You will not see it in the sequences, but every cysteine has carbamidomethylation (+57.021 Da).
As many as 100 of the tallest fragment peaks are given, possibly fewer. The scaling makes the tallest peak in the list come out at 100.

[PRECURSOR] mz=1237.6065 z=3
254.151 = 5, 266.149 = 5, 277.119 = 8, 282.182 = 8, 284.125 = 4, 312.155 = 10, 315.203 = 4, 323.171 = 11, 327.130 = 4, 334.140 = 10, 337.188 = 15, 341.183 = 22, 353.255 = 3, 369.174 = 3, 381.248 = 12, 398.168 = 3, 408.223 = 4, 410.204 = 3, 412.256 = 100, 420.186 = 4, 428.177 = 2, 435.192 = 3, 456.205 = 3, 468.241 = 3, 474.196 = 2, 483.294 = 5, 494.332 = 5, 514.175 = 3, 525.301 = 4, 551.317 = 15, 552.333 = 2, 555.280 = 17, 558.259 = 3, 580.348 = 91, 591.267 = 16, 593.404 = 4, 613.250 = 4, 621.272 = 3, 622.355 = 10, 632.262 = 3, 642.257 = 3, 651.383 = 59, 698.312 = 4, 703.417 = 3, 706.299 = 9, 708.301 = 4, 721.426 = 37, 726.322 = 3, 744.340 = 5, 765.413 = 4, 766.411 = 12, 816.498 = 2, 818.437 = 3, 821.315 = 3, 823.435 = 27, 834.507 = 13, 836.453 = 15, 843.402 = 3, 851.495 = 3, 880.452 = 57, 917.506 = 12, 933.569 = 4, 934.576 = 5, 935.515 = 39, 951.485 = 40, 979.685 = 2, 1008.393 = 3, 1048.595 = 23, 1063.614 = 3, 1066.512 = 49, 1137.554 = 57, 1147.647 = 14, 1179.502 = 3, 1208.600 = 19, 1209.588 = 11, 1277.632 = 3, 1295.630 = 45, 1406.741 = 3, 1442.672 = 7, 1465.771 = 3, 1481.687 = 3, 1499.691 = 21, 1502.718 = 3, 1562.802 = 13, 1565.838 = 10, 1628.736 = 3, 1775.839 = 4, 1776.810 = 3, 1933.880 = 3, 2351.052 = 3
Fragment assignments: 315.203 [y3], 412.256 [y4], 483.294 [y5], 580.348 [y6], 651.383 [y7], 766.411 [y8], 823.435 [y9], 880.452 [y10], 951.485 [y11], 1066.512 [y12], 1137.554 [y13], 1208.600 [y14], 1295.630 [y15], 1442.672 [y16], 1499.691 [y17], 1628.736 [y18], 1775.839 [y19], 1933.880 [y21], 312.155 [b3], 468.241 [b5], 555.280 [b6], 765.413 [b8], 836.453 [b9], 935.515 [b10], 1048.595 [b11], 1277.632 [y15-H2O], 1481.687 [y17-H2O], 818.437 [b9-H2O], 917.506 [b10-H2O], 254.151 [int(PVG)], 266.149 [int(PAP)], 277.119 [int(FE)], 282.182 [int(PIA)], 284.125 [int(DAP)], 334.140 [int(FEG)], 337.188 [int(APAP)], 341.183 [int(PVGS)], 381.248 [int(PIAV)], 494.332 [int(PIAVL)], 551.317 [int(PVGSPI)], 593.404 [int(PIAVLV)]
Candidates: {"DVPVGSPIAVLVEEGTDVSAFEGFSAADAGGDAPAPAPK": 0.99}
Precursor error: -0.6 ppm; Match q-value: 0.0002; Protein match: Acetyltransferase component of pyruvate dehydrogenase complex (BJF96_g5500, A0A366Q4P0); Position in protein: 98-136

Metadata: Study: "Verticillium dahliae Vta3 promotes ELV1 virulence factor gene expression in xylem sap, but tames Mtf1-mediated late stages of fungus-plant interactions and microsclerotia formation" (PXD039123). The biological source of the sample is Verticillium dahliae JR2. Sample details: strain: JR2; material: mycelium; medium: potato dextrose medium; time: 5 days growth; extract: GFP-Trap pull-down eluate. The digesting enzyme was trypsin. Acquired on Q Exactive HF. The software merged each recognised isotope cluster into one peak at charge 1.